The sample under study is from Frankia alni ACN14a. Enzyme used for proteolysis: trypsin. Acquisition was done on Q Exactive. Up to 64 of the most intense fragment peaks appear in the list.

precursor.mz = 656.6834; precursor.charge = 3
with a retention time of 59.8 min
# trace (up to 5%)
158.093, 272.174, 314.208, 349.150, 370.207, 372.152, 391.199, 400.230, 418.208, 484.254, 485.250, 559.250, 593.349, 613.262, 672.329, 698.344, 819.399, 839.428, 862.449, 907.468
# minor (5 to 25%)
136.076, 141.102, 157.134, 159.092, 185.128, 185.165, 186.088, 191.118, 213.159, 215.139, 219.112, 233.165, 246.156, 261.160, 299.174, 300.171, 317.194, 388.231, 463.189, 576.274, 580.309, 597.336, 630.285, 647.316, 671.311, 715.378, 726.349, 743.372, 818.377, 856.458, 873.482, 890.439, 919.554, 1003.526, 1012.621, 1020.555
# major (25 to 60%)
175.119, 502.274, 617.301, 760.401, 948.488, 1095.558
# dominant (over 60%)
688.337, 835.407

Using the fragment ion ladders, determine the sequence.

The precursor's neutral mass is 1967.028 Da, given m/z 656.6834 and charge 3+.

y series, reading in from the C-terminus, initial value water plus a proton (19.018):
y1 175.119: +156.101 = R
y2 246.156: +71.037 = A
y3 317.194: +71.038 = A
y4 388.231: +71.037 = A
y5 502.274: +114.043 = N
y6 617.301: +115.027 = D
y7 688.337: +71.036 = A
y8 835.407: +147.070 = F
y9 948.488: +113.081 = L/I
y10 1095.558: +147.070 = F
Step from the last y ion to MH+: 872.48 = residues left unassigned

b ions, from the N-terminus, starting at a proton (1.007):
b2 185.128: +184.121 = a gap consistent with A + L/I
b? 597.336: +412.208 = residues left unassigned
b? 760.401: +163.065 = Y
b? 873.482: +113.081 = L/I
b? 1020.555: +147.073 = F

Combined: [184.121 Da][412.208 Da]YLFLFADNAAAR. These steps give only the mass of each gap. L = Leu or Ile.

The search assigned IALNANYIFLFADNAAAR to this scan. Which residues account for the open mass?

Gap 184.121 -> IA (184.121)
Gap 412.208 -> LNAN (412.207)
Peptide mass: 1967.026 Da (calculated).

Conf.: firm, 99%
What each peak is:
- 835.407: y8
- 688.337: y7
- 617.301: y6
- 502.274: y5
- 1095.558: y10
- 948.488: y9
- 760.401: b7
- 175.119: y1
- 743.372: y13++
- 233.165: internal IF-CO
- 136.076: imm. Y
- 185.128: b2
- 261.160: internal IF
- 873.482: b8
- 317.194: y3
- 1020.555: b9
- 597.336: b6
- 157.134: a2
- 1003.526: b9-NH3
- 856.458: b8-NH3
- 388.231: y4
- 246.156: y2
- 299.174: internal ALN
- 191.118: internal FA-CO
- 300.171: y3-NH3
- 580.309: b6-NH3
- 186.088: internal NA
- 219.112: internal FA
- 818.377: y8-NH3
- 671.311: y7-NH3
- 370.207: internal ALNA
- 485.250: y5-NH3
- 418.208: y8++
- 158.093: y1-NH3
- 372.152: internal ADNA
- 349.150: internal ANY
- 391.199: internal NYI